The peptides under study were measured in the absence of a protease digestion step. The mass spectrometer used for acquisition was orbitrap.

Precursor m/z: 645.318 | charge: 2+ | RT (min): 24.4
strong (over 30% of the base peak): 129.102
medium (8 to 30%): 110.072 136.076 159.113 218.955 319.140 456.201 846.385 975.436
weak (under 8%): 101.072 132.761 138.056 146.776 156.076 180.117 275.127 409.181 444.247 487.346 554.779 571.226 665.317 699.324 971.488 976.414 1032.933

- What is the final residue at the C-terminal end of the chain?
  Tyrosine, symbol Y.

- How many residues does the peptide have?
  Residue count: 10.

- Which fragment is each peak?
  319.140 is y2, 456.201 is y3, 571.226 is y4, 699.324 is y5, 846.385 is y6, 975.436 is y7, 444.247 is b4, 971.488 is b8, 554.779 is b9++, 159.113 is a2, 275.127 is int(HH), 110.072 is immonium H, 136.076 is immonium Y

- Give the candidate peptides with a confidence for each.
  SVKEFKDHHY
Certainty: 99%
Alternative assignments: nothing close

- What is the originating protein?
  Phospholipid-transporting ATPase IK (ATP8B3, O60423), residues 403 to 412.